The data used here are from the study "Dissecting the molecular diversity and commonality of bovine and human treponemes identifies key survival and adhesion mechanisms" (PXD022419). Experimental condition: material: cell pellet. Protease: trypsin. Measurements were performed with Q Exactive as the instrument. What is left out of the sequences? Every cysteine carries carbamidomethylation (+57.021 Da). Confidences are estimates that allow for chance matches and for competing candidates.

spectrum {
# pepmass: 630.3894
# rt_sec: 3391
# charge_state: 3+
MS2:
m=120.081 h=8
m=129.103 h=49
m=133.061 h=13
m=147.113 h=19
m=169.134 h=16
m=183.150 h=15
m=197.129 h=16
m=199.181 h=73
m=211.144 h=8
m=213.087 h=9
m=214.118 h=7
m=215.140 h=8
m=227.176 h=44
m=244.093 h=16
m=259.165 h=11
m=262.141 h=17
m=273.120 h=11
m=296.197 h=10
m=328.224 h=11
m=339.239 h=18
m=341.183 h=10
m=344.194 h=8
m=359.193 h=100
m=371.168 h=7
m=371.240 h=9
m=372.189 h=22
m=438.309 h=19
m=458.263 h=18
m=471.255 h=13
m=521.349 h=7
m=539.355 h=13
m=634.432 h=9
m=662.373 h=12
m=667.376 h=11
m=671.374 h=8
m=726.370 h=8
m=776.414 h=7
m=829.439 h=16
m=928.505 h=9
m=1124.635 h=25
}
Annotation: 129.103 (y1-18), 147.113 (y1), 169.134 (VP-28 internal), 183.150 (PL-28 internal), 197.129 (VP internal), 199.181 (a2), 211.144 (PL internal), 213.087 (PD internal), 214.118 (NV internal), 215.140 (LT internal), 227.176 (b2), 262.141 (y2), 273.120 (SAN internal), 296.197 (VPV internal), 328.224 (b3), 339.239 (PLK internal), 341.183 (y3-18), 359.193 (y3), 372.189 (VSAN internal), 438.309 (PLKV internal), 458.263 (y4), 634.432 (PLKVPV internal), 671.374 (y6), 829.439 (y8), 928.505 (y9), 1124.635 (y11)
Sequence: LLTPLKVPVVSANVVPDK [0.99]
Modified residues: none
Mass error: +3.5 ppm
Backbone bonds with an ion: 10 of 17
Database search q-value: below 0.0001
Protein match: NAD nucleotidase (nadN, A0AAE6ISJ6)
Precursor neutral mass: 1888.146 Da
Residues the ladder does not order: P4-V7, P8-V9, S11-A12, N13-V14